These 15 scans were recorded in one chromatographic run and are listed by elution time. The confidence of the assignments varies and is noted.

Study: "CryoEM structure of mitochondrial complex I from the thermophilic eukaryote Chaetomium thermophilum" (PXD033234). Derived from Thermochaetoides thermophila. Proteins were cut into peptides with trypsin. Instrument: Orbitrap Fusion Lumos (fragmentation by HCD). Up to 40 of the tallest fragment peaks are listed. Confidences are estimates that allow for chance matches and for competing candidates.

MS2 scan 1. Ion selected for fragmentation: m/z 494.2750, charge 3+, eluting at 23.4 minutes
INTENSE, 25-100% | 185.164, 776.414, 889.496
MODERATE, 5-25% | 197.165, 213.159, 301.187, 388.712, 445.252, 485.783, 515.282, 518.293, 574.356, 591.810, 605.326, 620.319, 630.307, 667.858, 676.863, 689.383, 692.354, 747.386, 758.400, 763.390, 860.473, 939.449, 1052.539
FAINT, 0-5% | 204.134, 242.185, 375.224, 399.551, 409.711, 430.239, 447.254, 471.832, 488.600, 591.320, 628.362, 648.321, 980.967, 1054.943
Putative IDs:
- KLGPSSDRPIEPGK, probable
Calculated mass: 1479.8045 Da
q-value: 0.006
Residues the ladder does not order: P4-E11
Marked peaks: 204.134: y2, 301.187: y3, 591.810: y11²⁺, 620.319: y12²⁺, 676.863: y13²⁺, 242.185: b2, 667.858: b13²⁺, 488.600: precursor-NH3³⁺

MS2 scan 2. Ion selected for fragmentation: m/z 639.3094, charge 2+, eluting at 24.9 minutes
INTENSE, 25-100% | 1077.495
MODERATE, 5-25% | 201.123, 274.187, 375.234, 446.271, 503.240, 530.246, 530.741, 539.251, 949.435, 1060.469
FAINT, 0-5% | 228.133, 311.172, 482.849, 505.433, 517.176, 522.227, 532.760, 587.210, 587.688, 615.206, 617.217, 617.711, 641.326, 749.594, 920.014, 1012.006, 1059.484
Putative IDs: unknown

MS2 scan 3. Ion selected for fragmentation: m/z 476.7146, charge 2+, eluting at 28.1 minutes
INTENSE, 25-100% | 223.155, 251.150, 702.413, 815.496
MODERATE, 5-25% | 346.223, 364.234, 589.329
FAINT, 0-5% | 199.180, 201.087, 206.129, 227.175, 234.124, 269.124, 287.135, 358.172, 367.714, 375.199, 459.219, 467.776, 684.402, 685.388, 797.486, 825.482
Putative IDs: no confident match
A peptide near this m/z would explain some peaks: HLLLTAER (2+), giving 251.150: b2, 364.234: b3, 375.199: y3, 589.329: y5, 702.413: y6, 815.496: y7

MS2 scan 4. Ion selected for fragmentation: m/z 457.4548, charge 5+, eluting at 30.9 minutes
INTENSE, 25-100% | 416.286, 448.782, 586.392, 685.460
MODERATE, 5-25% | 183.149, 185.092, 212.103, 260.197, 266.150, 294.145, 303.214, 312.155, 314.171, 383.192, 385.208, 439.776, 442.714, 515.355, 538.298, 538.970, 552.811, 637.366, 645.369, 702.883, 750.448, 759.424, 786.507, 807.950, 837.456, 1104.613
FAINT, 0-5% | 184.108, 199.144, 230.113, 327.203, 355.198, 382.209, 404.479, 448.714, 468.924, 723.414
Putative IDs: unidentified

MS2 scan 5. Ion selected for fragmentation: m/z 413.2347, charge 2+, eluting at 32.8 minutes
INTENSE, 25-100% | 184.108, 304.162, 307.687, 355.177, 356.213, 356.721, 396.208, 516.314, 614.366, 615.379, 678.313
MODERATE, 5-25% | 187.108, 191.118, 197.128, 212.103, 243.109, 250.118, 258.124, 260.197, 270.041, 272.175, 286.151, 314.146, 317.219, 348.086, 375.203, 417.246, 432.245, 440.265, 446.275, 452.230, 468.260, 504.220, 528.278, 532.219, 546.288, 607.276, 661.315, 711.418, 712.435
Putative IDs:
- NPPAWLK, unlikely
Marked peaks: 260.197: y2, 446.275: y3, 614.366: y5, 307.687: y5²⁺, 711.418: y6, 356.213: y6²⁺, 212.103: b2, 184.108: a2, 355.177: internal PAW, 452.230: internal PPAW, 468.260: internal PAWL

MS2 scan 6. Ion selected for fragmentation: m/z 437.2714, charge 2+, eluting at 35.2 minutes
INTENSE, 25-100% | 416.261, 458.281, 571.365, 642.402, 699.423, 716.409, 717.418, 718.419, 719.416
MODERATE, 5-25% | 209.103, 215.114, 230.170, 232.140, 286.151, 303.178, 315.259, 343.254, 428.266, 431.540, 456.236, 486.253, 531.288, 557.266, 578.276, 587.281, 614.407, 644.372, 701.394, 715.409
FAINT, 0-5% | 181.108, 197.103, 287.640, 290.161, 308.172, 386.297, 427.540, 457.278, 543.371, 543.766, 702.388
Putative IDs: not identified

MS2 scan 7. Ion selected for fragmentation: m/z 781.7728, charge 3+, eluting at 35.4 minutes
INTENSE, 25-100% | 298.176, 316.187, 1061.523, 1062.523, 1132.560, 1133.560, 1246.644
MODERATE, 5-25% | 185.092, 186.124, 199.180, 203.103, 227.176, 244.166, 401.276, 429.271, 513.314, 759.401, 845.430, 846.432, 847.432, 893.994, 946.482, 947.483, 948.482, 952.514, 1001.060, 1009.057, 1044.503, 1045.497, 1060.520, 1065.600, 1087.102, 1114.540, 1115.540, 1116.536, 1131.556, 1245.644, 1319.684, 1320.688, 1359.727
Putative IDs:
- AVATTLGPKGRNVLIESTFGSPK, possible
Marked peaks: 244.166: y2, 893.994: y17²⁺, 1001.060: y19²⁺, 1087.102: y21²⁺, 947.483: y9-H2O, 948.482: y9-NH3
Probable co-eluting peptide: TTLIANTSNMPVAAR (2+), giving 203.103: b2, 316.187: b3, 429.271: b4, 513.314: y5, 845.430: y8, 946.482: y9, 1060.520: y10, 1131.556: y11

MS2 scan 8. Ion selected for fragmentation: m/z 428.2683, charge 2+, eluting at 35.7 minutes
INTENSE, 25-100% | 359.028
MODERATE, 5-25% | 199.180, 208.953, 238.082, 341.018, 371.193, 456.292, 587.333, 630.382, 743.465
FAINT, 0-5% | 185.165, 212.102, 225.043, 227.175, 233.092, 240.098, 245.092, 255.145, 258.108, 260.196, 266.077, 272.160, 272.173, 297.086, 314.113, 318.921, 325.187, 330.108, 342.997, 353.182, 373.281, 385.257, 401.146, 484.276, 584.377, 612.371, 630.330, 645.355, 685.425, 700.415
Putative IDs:
- GLTPNLLK, possible
Marked peaks: 260.196: y2, 373.281: y3, 584.377: y5, 685.425: y6, 272.160: b3

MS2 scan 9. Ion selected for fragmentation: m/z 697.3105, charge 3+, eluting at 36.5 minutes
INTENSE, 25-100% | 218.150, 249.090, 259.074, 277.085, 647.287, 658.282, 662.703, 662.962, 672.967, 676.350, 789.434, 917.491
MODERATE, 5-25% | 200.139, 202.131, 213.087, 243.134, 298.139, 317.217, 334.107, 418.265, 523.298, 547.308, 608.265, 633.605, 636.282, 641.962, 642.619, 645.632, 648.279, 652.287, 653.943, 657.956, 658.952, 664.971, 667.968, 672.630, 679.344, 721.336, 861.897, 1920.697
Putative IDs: unknown

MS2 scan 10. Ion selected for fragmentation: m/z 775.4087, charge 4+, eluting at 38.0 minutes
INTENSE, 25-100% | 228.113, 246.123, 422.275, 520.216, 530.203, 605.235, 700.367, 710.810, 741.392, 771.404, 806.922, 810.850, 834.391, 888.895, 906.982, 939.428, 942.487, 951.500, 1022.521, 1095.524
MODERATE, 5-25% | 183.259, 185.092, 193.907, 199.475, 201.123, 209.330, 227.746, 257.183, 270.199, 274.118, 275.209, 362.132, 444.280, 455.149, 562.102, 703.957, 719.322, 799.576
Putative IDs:
- SAAAIAKEEALGSSSLAAAAVVEQERPQTSR, possible
Marked peaks: 700.367: y12²⁺, 771.404: y14²⁺, 806.922: y15²⁺, 906.982: y17²⁺, 1022.521: y20²⁺, 942.487: b10

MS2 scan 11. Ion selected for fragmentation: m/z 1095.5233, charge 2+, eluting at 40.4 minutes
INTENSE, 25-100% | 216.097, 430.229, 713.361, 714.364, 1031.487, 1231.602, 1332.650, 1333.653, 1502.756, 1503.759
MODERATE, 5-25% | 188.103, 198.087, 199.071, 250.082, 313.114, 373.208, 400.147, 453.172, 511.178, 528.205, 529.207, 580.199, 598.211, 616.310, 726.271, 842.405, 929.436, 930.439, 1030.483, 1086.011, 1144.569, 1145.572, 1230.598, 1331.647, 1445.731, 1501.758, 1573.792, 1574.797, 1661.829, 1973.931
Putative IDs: unknown

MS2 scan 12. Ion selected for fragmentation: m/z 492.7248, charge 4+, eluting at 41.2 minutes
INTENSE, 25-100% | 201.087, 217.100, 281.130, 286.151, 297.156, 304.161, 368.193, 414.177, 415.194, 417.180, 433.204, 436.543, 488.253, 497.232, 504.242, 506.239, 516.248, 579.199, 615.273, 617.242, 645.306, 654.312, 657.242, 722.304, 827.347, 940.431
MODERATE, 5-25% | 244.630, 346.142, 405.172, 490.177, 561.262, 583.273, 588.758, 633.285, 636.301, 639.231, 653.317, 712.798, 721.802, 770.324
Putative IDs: unassigned

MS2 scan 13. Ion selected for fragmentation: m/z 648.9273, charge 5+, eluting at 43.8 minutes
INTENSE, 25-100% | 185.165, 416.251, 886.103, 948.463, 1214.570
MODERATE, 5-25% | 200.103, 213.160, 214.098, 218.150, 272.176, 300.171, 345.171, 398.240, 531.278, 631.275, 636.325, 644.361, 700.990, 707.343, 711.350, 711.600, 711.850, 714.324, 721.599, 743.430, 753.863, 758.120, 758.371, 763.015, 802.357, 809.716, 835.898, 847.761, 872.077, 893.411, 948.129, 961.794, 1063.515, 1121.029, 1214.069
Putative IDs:
- VLWWDTGLSRDQVEREFHDQVIDPTAK, probable
Calculated mass: 3239.6000 Da
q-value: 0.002
Residues the ladder does not order: V1-L2, T6-Q20, P24-T25, A26-K27
Marked peaks: 218.150: y2, 416.251: y4, 531.278: y5, 644.361: y6, 743.430: y7, 847.761: y22³⁺, 886.103: y23³⁺, 948.129: y24³⁺, 213.160: b2, 398.240: y4-H2O, 185.165: a2, 272.176: internal LW-CO, 300.171: internal LW, 948.463: y24³⁺+i

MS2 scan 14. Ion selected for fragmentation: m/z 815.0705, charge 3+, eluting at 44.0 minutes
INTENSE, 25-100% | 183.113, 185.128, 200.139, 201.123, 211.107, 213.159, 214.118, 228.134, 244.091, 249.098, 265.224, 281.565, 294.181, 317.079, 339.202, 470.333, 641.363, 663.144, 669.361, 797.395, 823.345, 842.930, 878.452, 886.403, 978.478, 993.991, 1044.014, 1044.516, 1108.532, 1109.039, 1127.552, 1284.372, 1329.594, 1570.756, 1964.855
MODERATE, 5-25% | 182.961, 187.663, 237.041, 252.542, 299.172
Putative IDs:
- LNETTEAIQRELEETTYQFK, probable
Calculated mass: 2442.1914 Da
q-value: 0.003
Residues the ladder does not order: L1-N2, T4-E6, I8-Q18, F19-K20
Marked peaks: 294.181: y2, 842.930: y13²⁺, 878.452: y14²⁺, 1044.014: y17²⁺, 1108.532: y18²⁺, 228.134: b2, 211.107: b2-NH3, 200.139: a2, 1044.516: y17²⁺+i, 1109.039: y18²⁺+i

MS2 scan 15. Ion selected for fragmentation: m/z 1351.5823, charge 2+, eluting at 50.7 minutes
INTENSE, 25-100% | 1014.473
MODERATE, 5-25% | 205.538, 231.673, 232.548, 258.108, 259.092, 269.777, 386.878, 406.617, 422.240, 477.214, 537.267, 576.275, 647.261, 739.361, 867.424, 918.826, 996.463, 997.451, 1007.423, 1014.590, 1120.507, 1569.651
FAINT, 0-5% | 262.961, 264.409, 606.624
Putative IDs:
- LDDTYGDLNLFC(cam)TC(cam)PPVQDTTQE, possible
Marked peaks: 1014.473: y9, 1007.423: b9, 1120.507: b10, 258.108: y2-H2O, 259.092: y2-NH3, 996.463: y9-H2O, 997.451: y9-NH3, 647.261: b6-H2O, 422.240: internal PPVQ, 537.267: internal PPVQD